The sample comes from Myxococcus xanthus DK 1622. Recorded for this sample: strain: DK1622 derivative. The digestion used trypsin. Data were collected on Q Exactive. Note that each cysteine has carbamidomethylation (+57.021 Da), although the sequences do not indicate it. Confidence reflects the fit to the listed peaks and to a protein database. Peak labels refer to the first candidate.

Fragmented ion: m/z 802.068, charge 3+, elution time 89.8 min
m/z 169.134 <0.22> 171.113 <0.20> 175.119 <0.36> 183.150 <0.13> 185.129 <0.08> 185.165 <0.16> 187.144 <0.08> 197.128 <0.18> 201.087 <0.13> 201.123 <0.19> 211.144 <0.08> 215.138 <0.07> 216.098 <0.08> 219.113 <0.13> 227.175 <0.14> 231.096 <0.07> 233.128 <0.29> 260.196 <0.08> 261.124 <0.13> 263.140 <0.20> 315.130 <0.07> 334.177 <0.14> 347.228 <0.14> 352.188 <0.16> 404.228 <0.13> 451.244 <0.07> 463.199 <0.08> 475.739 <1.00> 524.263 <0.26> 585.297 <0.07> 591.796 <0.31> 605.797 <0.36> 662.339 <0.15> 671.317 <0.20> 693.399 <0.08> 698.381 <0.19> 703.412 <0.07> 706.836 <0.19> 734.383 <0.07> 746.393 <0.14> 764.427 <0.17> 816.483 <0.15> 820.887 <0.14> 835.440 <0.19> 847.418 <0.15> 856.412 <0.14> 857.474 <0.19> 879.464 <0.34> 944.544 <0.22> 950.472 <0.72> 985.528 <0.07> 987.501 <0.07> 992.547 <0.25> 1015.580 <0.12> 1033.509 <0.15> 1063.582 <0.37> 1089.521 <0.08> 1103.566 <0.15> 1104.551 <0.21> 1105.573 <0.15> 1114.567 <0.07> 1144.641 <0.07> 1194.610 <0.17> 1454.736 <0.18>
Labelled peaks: y2 (260.196), y6 (693.399), y7 (764.427), y8 (879.464), y9 (992.547), y10 (1063.582), y11 (1194.610), y13 (1454.736), b2 (185.129), b5 (585.297), b6 (698.381), b7 (835.440), b8 (950.472), b8++ (475.739), b9++ (524.263), b10++ (605.797), b11++ (671.317), b12++ (706.836), b14++ (820.887), b15++ (856.412), b15-H2O++ (847.418), int. TN (216.098), int. AF (219.113), int. PY-CO (233.128), int. PY (261.124), int. PYMA (463.199)
Proposed peptide: IARDELHDPYMAIDAFTNALK (0.99)
PTMs: none; Molecular formula: C107H166N28O33S; Calculated monoisotopic mass: 2403.1893 Da; Explained intensity: 53%; Backbone bonds with an ion: 13 of 20; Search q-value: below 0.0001; From protein: Adventurous gliding motility protein AgmK (agmK, Q1D2V1); Location: 3264-3284; Organism: Myxococcus xanthus; Neutral mass: 2403.182 Da